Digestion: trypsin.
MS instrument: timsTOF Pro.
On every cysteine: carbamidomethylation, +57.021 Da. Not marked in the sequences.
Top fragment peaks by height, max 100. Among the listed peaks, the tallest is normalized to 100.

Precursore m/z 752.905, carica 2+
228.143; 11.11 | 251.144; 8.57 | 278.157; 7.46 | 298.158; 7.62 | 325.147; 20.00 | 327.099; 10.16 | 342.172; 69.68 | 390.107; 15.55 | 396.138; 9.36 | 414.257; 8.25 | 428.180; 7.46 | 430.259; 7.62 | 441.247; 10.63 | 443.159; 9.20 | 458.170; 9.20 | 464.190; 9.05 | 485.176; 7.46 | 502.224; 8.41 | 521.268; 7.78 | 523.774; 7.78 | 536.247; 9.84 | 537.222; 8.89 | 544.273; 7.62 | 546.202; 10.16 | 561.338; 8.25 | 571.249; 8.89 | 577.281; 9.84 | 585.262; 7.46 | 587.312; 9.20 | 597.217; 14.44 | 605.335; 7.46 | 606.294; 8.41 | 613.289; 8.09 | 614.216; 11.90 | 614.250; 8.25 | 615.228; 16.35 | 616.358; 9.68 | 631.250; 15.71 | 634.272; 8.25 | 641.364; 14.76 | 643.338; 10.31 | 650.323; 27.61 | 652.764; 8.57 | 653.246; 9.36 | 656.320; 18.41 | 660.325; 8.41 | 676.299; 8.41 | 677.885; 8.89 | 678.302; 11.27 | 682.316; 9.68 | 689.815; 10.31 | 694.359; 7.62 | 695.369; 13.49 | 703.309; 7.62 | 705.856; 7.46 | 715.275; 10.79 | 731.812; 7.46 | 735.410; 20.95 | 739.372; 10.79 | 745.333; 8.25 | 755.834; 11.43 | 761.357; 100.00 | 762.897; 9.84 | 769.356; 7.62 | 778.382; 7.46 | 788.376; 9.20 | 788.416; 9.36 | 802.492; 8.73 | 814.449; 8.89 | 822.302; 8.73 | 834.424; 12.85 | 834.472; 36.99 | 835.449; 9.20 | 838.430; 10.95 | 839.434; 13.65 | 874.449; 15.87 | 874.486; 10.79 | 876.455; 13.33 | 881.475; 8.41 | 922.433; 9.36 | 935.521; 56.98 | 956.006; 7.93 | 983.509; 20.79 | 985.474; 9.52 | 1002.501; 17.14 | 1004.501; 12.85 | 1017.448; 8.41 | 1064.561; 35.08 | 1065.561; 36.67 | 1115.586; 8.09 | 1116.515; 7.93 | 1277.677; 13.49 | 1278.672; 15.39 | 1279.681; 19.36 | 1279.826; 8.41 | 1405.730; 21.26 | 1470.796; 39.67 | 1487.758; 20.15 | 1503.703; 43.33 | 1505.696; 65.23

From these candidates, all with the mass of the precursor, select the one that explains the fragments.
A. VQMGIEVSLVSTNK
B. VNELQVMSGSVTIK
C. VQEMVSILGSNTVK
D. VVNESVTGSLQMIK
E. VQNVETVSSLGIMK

Answer: E
b and y ions that find a matching peak: 2 for A, 1 for B, 3 for C, 1 for D and 10 for E.

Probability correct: 99%
Ions assigned: y2+ 278.157; b3-NH3+ 325.147; b3+ 342.172; b4+ 441.247; y10-H2O++ 523.774; y5+ 561.338; y13-H2O++ 694.359; y7+ 735.410; y8+ 834.472; b8-H2O+ 839.434; y9+ 935.521; y10+ 1064.561; y10+ iso1 1065.561; y12+ 1277.677; y12+ iso1 1278.672; y12+ iso2 1279.681; y13+ 1405.730
Probably co-isolated: CDNLQIPSLECR (2+), giving b3+ 390.107; y3+ 464.190; b5+ 631.250; y6+ 761.357; y8+ 1002.501; y9+ 1115.586